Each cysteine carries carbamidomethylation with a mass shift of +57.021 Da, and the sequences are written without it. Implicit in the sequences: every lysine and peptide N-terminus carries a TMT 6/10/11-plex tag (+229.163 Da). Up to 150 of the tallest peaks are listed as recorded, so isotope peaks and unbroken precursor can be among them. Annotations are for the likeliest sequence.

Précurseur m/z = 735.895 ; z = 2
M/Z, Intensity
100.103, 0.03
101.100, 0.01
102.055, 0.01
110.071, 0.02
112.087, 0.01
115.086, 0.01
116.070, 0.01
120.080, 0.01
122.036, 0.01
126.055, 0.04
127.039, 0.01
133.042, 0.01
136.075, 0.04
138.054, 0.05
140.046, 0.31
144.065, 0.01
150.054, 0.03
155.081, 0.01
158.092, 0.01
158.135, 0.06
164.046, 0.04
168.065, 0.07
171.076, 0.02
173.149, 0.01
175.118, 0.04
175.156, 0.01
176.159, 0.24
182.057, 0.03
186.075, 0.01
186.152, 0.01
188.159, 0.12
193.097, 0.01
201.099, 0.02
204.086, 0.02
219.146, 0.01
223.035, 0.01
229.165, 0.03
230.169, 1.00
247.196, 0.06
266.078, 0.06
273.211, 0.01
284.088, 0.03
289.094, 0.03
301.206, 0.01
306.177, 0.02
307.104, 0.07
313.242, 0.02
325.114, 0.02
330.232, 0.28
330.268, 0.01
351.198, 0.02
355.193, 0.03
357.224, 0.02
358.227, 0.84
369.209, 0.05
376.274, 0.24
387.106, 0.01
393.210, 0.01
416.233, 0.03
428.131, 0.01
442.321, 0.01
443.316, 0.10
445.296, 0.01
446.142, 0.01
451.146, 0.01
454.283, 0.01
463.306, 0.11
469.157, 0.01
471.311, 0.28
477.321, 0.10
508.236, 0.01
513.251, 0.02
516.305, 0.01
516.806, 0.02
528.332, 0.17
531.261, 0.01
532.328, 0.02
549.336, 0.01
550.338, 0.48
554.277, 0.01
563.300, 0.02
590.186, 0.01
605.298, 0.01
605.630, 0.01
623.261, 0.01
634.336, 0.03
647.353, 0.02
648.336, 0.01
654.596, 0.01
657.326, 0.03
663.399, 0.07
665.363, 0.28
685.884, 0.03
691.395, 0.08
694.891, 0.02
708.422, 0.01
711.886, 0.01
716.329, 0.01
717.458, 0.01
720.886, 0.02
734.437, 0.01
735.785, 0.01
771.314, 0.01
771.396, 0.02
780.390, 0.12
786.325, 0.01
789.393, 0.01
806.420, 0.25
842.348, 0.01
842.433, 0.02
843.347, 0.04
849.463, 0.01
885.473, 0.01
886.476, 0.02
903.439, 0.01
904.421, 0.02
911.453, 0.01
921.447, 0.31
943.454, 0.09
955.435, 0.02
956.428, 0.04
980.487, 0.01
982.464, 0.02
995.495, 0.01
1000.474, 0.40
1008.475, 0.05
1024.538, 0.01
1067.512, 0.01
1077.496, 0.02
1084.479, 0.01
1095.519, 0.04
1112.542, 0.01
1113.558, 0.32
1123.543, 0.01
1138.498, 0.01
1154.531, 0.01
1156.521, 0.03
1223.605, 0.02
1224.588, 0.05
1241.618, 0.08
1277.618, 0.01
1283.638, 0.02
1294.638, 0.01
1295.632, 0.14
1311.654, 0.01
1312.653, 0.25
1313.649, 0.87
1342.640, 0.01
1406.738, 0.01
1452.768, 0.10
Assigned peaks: y1 = 376.27, y2 = 463.31, y3 = 550.34, y4 = 665.36, y5 = 780.39, y6 = 943.45, y7 = 1000.47, y8 = 1113.56, b1 = 358.23, b2 = 471.31, b3 = 528.33, b4 = 691.40, b5 = 806.42, b6 = 921.45, b7 = 1008.48, b8 = 1095.52, y2-H2O = 445.30, y3-H2O = 532.33, y4-H2O = 647.35, y4-NH3 = 648.34, y7-H2O = 982.46, b2-NH3 = 454.28, b5-NH3 = 789.39, b6-H2O = 903.44, b6-NH3 = 904.42, b8-H2O = 1077.50, a1 = 330.23, a2 = 443.32, a4 = 663.40, a7 = 980.49, a8 = 1067.51, internal GYDD = 451.15, imm Y = 136.08, tag ion = 230.17
Proposed peptide: QIGYDDSSK
Confidence: 99%
Modified residues: only the fixed ones
Matched intensity: 57%
Bond coverage: 8 of 8
Protein match: S-adenosylmethionine synthase (NEMVEDRAFT_v1g233095, A7SEP6)
Residues: 82-90
Species: Nematostella vectensis
Observed mass: 1469.775 Da
Stretches of unproven order: none

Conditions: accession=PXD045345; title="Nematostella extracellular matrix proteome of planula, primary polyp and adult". The sample derives from Nematostella vectensis. The sample: material: decellularized mesoglea (extracellular matrix). The proteins had been digested by trypsin. MS/MS acquired on Q Exactive.